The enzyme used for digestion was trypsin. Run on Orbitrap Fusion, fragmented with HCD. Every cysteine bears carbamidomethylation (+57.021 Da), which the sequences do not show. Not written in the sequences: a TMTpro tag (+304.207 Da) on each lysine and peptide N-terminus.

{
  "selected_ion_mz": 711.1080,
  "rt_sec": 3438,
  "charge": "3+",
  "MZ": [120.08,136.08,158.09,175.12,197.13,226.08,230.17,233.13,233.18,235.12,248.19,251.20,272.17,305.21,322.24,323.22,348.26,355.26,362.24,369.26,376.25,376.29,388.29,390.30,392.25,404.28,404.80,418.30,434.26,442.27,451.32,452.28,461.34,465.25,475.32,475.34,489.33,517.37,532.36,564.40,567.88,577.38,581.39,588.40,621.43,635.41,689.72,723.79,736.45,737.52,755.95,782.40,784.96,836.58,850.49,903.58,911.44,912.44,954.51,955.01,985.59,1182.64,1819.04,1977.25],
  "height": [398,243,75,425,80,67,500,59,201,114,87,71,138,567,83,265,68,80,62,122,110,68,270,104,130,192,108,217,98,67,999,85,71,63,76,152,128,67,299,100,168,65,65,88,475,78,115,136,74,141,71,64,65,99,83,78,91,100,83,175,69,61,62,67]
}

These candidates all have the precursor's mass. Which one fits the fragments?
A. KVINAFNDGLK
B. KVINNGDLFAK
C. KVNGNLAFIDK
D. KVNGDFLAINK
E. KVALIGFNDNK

Choice A (KVINAFNDGLK). Per candidate, the matched b and y ions number 13 for A, 7 for B, 4 for C, 4 for D and 4 for E.

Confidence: 99%
Peak assignments: 451.32 y(1)+, 564.40 y(2)+, 621.43 y(3)+, 736.45 y(4)+, 850.49 y(5)+, 1182.64 y(8)+, 737.52 b(1)+, 369.26 b(1)++, 836.58 b(2)+, 475.34 b(3)++, 532.36 b(4)++, 567.88 b(5)++, 755.95 b(8)++, 120.08 F immonium, 305.21 tag ion